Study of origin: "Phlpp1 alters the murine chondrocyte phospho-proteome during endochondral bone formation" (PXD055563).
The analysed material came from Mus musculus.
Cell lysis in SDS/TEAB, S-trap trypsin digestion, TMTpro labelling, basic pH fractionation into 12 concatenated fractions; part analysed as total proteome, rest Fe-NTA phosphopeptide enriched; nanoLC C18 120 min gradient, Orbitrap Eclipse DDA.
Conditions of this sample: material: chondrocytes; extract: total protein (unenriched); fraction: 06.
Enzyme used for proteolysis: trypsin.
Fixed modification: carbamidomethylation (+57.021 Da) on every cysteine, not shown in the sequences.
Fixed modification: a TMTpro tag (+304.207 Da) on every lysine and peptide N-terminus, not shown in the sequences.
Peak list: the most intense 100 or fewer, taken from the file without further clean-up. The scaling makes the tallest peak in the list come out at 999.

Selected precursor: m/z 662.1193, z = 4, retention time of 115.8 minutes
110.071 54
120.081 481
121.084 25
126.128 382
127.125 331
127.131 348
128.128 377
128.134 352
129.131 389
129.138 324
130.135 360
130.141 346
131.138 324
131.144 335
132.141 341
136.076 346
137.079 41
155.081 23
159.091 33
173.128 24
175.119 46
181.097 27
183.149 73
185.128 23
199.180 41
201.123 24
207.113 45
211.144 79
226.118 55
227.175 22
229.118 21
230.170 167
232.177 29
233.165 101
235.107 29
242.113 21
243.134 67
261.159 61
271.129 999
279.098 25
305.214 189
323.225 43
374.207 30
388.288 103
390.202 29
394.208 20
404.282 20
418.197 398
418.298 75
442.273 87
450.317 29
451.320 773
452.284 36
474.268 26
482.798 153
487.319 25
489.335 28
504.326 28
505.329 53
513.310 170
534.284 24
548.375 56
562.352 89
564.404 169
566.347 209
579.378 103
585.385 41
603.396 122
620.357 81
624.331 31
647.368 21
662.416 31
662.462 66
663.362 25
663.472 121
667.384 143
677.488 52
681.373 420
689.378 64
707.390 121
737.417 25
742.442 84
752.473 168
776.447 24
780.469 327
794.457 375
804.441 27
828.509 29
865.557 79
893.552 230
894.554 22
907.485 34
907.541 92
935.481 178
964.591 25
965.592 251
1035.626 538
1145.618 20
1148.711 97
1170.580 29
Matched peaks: 451.320 [y_1], 1035.626 [b_8], 120.081 [immonium F], 129.131 [tag reporter], 126.128 [tag reporter], 128.128 [tag reporter], 130.135 [tag reporter], 128.134 [tag reporter], 127.131 [tag reporter], 136.076 [immonium Y], 130.141 [tag reporter], 132.141 [tag reporter], 131.144 [tag reporter], 127.125 [tag reporter], 780.469 [b_5], 131.138 [tag reporter], 129.138 [tag reporter], 893.552 [b_6], 305.214 [cleaved tag], 513.310 [b_2], 752.473 [a_5], 482.798 [b_7++], 667.384 [b_4], 579.378 [y_2], 1148.711 [b_9], 562.352 [y_2-NH3], 442.273 [b_1], 742.442 [y_3], 865.557 [a_6], 226.118 [APG internal], 110.071 [immonium H], 137.079 [immonium Y M+1], 452.284 [PGLIA internal], 964.591 [b_7], 121.084 [immonium F M+1], 894.554 [b_6 M+1]
Assignment: HAPGLIAALAYDTASFYQK [0.99]
Calculated mass: 2644.4510 Da | Precursor error: -1.1 ppm